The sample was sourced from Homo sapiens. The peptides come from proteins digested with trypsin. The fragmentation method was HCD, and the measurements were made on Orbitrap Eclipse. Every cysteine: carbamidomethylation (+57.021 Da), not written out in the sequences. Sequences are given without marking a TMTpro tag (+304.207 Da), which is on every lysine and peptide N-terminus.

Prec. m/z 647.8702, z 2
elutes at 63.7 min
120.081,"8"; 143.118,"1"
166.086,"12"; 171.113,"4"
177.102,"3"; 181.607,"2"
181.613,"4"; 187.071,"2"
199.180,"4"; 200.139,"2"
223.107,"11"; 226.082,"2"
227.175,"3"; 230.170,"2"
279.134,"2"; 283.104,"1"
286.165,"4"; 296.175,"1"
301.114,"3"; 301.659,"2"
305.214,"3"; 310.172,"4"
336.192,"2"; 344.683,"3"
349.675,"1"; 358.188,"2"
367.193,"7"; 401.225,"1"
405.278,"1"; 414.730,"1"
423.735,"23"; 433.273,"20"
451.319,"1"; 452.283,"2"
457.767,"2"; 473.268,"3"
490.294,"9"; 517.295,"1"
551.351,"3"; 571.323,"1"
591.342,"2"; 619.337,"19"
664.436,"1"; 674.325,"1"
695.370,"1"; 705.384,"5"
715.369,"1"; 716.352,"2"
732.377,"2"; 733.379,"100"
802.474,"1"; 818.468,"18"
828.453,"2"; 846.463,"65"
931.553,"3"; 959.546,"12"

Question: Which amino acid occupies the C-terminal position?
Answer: Residue: phenylalanine (F).

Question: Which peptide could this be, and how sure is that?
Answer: QGENLILGF [0.99]

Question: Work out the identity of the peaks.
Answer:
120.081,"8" immonium F; 143.118,"1" internal LG-CO
166.086,"12" y1; 171.113,"4" internal LG
177.102,"3" ?; 181.607,"2" ?
181.613,"4" ?; 187.071,"2" internal GE
199.180,"4" internal LI-CO; 200.139,"2" ?
223.107,"11" y2; 226.082,"2" ?
227.175,"3" internal LI; 230.170,"2" ?
279.134,"2" ?; 283.104,"1" internal GEN-H2O
286.165,"4" ?; 296.175,"1" ?
301.114,"3" internal GEN; 301.659,"2" ?
305.214,"3" tag ion; 310.172,"4" ?
336.192,"2" y3; 344.683,"3" ?
349.675,"1" ?; 358.188,"2" ?
367.193,"7" ?; 401.225,"1" ?
405.278,"1" a1; 414.730,"1" ?
423.735,"23" ?; 433.273,"20" b1
451.319,"1" ?; 452.283,"2" ?
457.767,"2" ?; 473.268,"3" b2-NH3
490.294,"9" b2; 517.295,"1" ?
551.351,"3" ?; 571.323,"1" ?
591.342,"2" a3; 619.337,"19" b3
664.436,"1" ?; 674.325,"1" ?
695.370,"1" ?; 705.384,"5" a4
715.369,"1" b4-H2O; 716.352,"2" b4-NH3
732.377,"2" ?; 733.379,"100" b4
802.474,"1" ?; 818.468,"18" a5
828.453,"2" b5-H2O; 846.463,"65" b5
931.553,"3" a6; 959.546,"12" b6

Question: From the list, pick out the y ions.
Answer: y1, y2 and y3.